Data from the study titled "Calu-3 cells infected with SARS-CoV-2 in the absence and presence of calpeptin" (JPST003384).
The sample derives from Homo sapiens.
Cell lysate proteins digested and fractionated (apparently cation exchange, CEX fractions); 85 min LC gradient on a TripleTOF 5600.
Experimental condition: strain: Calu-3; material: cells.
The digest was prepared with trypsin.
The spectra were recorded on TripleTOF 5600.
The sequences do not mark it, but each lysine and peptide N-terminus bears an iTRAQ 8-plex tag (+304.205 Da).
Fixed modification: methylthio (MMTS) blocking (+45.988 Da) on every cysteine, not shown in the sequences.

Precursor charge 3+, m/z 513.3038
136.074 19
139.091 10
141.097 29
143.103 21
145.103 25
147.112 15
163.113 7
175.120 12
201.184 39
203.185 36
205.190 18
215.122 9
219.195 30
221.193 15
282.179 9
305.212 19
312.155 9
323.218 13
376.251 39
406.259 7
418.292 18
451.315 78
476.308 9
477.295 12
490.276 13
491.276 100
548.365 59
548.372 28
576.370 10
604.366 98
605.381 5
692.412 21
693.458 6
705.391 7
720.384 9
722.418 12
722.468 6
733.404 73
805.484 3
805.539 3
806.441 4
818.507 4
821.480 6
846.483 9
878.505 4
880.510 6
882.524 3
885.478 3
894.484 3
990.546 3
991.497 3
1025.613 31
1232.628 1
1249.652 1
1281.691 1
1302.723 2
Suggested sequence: ADIEISGPK
Assignment confidence: confident, 99%
Also possible: none
Modifications: only the fixed ones; Mass error: -5.0 ppm; Cleavages seen: 8 of 8; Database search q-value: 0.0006; Taxon: Homo sapiens; Precursor neutral mass: 1536.890 Da; Residues whose order the peaks leave open: none
Fragment annotation:
305.212 → intact tag
376.251 → b1
451.315 → y1
491.276 → b2
548.372 → y2
576.370 → a3
604.366 → b3
605.381 → y3
692.412 → y4
733.404 → b4
846.483 → b5
990.546 → b7